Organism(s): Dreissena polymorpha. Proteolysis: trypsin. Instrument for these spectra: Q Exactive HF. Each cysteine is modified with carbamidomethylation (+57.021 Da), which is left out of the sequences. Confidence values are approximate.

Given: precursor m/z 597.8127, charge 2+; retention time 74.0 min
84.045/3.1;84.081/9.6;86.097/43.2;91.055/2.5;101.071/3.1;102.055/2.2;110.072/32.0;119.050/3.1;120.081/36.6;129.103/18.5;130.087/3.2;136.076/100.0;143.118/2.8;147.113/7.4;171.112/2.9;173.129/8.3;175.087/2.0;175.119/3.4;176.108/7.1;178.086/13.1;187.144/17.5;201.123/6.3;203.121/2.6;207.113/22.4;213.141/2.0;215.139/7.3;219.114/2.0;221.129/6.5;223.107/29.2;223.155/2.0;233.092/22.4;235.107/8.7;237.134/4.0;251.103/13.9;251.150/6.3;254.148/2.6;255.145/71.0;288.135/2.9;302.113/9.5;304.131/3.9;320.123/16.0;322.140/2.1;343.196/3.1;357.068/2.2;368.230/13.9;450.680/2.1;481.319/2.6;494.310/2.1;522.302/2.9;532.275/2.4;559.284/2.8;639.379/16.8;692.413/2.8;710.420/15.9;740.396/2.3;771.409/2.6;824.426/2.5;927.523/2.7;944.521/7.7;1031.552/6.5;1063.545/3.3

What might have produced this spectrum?
YSSFAGTLIHV [99%]

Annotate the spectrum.
136.08 (Imm-Y), 255.15 (y2), 86.10 (Imm-L/I), 120.08 (Imm-F), 110.07 (Imm-H), 223.11 (a2), 233.09 (b2-H2O), 207.11 (internal SF-CO), 187.14 (internal TL-CO), 639.38 (y6), 320.12 (b3-H2O), 710.42 (y7), 251.10 (b2), 368.23 (y3), 235.11 (internal SF), 944.52 (y9), 215.14 (internal TL), 1031.55 (y10), 251.15 (internal IH), 237.13 (y2-H2O), 304.13 (internal SSF-H2O), 343.20 (internal AGTL), 692.41 (y7-H2O), 481.32 (y4), 322.14 (internal SSF), 219.11 (internal FA), 223.16 (internal IH-CO)